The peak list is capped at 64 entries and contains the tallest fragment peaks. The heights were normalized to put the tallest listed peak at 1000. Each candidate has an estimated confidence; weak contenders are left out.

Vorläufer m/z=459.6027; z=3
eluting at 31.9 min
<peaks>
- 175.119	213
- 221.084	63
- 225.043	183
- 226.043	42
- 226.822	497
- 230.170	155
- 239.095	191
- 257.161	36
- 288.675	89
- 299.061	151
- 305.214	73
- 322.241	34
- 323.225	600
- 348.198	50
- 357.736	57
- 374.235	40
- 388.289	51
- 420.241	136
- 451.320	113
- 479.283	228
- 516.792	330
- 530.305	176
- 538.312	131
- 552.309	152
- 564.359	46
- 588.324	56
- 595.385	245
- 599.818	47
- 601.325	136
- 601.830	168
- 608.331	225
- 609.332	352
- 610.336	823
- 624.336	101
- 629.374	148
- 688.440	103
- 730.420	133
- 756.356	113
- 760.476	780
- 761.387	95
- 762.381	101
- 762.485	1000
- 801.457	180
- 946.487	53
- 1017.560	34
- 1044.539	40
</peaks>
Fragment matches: y1 +R 175.119 | y5 530.305 | y6 +V 629.374 | y7 +T 730.420 | y8 +A 801.457 | y9^2 +R 479.283 | b1 +[+304.2071]-D 420.241 | b2^2 +R 288.675 | b7^2 516.792 | b8^2 +A 552.309 | y2-17 257.161 | intact tag 305.214
Potential peptides:
1) [+304.2071]-DRATVANAVR (99%)
Modified residues: a TMTpro tag on the N-terminus; Formula: C51[13C]7H102N18[15N]2O18; Calculated monoisotopic mass: 1375.7857 Da; Matched intensity: 22%; Observed mass: 1375.786 Da

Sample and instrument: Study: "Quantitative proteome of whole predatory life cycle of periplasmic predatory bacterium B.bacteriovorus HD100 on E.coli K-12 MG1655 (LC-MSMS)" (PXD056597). Origin (species): Bdellovibrio bacteriovorus HD100. Recorded for this sample: strain: HD100 and K-12 MG1655; material: cell pellet; genotype: wild type; medium: Ca/HEPES buffer. The enzyme used for digestion was trypsin. MS instrument: Orbitrap Fusion Lumos.